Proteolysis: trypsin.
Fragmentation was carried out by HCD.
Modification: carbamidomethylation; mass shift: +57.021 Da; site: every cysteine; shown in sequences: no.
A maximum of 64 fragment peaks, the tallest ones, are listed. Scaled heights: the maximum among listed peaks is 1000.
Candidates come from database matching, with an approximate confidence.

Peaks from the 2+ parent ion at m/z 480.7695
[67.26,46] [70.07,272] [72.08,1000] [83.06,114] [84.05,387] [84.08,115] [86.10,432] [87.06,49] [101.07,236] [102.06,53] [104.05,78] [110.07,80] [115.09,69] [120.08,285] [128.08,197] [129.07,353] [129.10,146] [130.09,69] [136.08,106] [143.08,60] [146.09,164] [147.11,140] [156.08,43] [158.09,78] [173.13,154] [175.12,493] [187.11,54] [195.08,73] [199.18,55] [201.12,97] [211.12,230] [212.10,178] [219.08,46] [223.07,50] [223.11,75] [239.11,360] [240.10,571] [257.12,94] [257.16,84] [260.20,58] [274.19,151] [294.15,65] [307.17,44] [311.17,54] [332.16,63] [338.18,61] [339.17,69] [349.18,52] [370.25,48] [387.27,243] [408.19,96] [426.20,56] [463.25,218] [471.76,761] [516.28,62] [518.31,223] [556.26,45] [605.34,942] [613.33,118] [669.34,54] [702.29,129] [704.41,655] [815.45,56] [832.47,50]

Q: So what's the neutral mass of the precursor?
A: It comes to 959.524 Da, via (m/z − 1.00728) × 2.

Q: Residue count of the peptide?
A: It contains 8 residues.

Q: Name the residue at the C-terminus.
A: Arginine (R)

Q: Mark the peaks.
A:
| m/z | ion |
|---|---|
| 175.12 | y1 |
| 274.19 | y2 |
| 387.27 | y3 |
| 518.31 | y4 |
| 605.34 | y5 |
| 704.41 | y6 |
| 832.47 | y7 |
| 257.12 | b2 |
| 158.09 | y1-17 |
| 257.16 | y2-17 |
| 370.25 | y3-17 |
| 239.11 | b2-18 |
| 240.10 | b2-17 |
| 338.18 | b3-18 |
| 339.17 | b3-17 |
| 426.20 | b4-17 |
| 556.26 | b5-18 |
| 669.34 | b6-18 |
| 101.07 | a1 |
| 471.76 | precursor-18^2 |
| 187.11 | int VS |
| 219.08 | int SM |
| 332.16 | int SML |
| 72.08 | imm V |
| 84.05 | imm Q-17 |
| 86.10 | imm L/I |
| 104.05 | imm M |

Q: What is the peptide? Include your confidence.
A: QQVSMLVR (prob. 0.99)

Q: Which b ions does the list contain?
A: b2.

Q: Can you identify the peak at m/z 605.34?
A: m/z: 605.34 | Ion: y5 | Description: the last 5 residues (SMLVR), charge 1+